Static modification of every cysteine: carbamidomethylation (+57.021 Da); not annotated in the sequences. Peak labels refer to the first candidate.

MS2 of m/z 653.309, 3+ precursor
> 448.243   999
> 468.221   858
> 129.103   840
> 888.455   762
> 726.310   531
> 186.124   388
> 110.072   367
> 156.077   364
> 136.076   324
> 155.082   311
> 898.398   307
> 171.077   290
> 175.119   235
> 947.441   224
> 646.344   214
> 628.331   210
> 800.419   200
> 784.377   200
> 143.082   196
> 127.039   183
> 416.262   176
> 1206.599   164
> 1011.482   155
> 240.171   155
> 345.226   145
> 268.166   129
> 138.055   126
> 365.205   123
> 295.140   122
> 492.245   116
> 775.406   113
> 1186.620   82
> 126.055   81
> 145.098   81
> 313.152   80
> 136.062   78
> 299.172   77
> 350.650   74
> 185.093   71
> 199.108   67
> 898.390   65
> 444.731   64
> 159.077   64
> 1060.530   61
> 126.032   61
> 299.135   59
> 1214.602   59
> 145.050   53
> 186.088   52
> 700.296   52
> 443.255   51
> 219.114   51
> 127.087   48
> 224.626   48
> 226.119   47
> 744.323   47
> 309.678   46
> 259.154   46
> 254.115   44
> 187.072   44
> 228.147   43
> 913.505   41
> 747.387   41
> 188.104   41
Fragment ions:
156.08,y1
186.09,y3 2+
468.22,y4
784.38,y7
947.44,y8
1060.53,y9
1214.60,y11
228.15,b2
365.21,b3
744.32,b6
898.39,b8
1011.48,b9
448.24,b4-H3PO4
224.63,b4-H3PO4 2+
646.34,b6-H3PO4
726.31,b6-H2O
800.42,b8-H3PO4
913.51,b9-H3PO4
127.09,int(PG-CO)
155.08,int(PG)
185.09,int(PS)
186.12,int(GK)
199.11,int(PT)
268.17,int(PGI)
295.14,int(PSQ-H2O)
313.15,int(PSQ)
110.07,immonium H
136.08,immonium Y
Leading candidate: RAHT(ph)PTPGIYMGKPSQH (confidence 0.99)
Mods: phosphorylation on T4 | Calculated mass: 1956.9030 Da | Backbone bonds with an ion: 9 of 16 | Species: Exaiptasia diaphana | Observed mass: 1956.905 Da | Peptide ends: one end was not made by the enzyme

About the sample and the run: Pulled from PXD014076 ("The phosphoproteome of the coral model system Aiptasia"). Species sampled: Exaiptasia diaphana. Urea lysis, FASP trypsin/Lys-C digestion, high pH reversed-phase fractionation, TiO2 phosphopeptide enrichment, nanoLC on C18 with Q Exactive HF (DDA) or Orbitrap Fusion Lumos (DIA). Recorded for this sample: material: whole anemones; extract: TiO2 phosphopeptide enrichment after high pH fractionation. Cleaved with trypsin. Multiply charged fragments may be listed at their singly charged m/z, since the data were charge-deconvoluted.